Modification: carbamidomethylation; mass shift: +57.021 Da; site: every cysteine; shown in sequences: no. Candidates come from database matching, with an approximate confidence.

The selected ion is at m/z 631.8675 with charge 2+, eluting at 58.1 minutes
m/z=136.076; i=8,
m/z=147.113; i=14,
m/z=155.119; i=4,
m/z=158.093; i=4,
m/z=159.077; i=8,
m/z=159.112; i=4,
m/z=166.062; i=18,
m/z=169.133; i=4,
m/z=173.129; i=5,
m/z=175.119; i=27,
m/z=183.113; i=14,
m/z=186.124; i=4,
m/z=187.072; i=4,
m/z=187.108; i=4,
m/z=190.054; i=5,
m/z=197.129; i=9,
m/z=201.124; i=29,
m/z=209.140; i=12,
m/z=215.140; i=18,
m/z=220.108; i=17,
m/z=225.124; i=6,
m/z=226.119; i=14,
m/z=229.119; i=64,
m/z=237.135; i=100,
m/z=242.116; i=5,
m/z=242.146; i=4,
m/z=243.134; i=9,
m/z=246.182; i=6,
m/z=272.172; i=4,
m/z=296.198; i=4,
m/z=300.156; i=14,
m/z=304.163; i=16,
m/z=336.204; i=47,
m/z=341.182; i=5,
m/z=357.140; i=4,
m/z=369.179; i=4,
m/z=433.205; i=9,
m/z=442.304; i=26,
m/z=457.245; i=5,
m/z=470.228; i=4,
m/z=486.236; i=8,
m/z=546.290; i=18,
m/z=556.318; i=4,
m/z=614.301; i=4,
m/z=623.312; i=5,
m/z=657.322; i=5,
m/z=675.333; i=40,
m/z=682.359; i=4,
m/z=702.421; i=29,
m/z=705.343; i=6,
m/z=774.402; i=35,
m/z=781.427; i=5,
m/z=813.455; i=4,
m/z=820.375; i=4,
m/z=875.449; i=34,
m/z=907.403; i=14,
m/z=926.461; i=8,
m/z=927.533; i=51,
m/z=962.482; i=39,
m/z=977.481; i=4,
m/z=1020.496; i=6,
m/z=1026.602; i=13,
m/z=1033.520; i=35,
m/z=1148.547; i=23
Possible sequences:
1) VHVPQPYPVVK (prob. 99%)
PTMs: none; Molecular formula: C61H95N15O14; Intensity explained: 35%; Bond coverage: 6 of 10; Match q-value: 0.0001; Stretches of unproven order: V1-H2, P4-Q5, P6-Y7, P8-V9
Interpreted peaks: y1 (147.113) | y2 (246.182) | y4 (442.304) | y6 (702.421) | y8 (927.533) | y9 (1026.602) | b2 (237.135) | b3 (336.204) | y7-NH3 (813.455) | a2 (209.140) | internal PVV (296.198) | internal PYPV (457.245) | internal PQPY (486.236) | internal PYPVV (556.318) | internal PQPYPV (682.359) | immonium Y (136.076)
Another precursor seems to contribute: LDASTVEIEER [z=2] - y1 (175.119) | b2 (229.119) | b3 (300.156) | y2 (304.163) | y3 (433.205) | y4 (546.290) | y5 (675.333) | y6 (774.402) | y7 (875.449) | y8 (962.482) | y9 (1033.520) | y10 (1148.547)

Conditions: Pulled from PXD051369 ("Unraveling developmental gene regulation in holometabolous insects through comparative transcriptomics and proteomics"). The sample was sourced from Bombyx mori. Conditions of this sample: material: whole animal; time: pupa, day 3 post-pupation; stage: pupa. Digestion: trypsin. Tandem mass spectra were obtained on Orbitrap Exploris 480 by means of HCD fragmentation.